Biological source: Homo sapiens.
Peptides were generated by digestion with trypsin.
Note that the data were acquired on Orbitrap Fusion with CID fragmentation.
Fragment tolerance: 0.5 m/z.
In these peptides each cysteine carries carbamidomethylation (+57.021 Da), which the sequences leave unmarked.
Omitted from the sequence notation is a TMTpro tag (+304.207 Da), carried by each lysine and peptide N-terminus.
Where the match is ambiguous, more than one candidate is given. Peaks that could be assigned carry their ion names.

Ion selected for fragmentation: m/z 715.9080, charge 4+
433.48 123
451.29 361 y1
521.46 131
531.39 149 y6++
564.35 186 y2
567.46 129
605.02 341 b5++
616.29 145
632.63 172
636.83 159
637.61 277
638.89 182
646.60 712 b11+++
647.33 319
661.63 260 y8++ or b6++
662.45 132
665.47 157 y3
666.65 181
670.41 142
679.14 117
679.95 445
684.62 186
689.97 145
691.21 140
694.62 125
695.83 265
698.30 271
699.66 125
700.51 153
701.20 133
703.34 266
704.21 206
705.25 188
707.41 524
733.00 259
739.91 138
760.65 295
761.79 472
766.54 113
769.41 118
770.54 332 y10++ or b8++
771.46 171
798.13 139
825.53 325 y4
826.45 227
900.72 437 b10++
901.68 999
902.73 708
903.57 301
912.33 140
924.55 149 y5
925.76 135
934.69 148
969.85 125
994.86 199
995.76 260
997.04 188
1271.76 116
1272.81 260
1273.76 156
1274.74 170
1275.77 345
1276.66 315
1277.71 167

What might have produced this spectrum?
KEQTLISMPYHVCTLK
Match confidence: 99%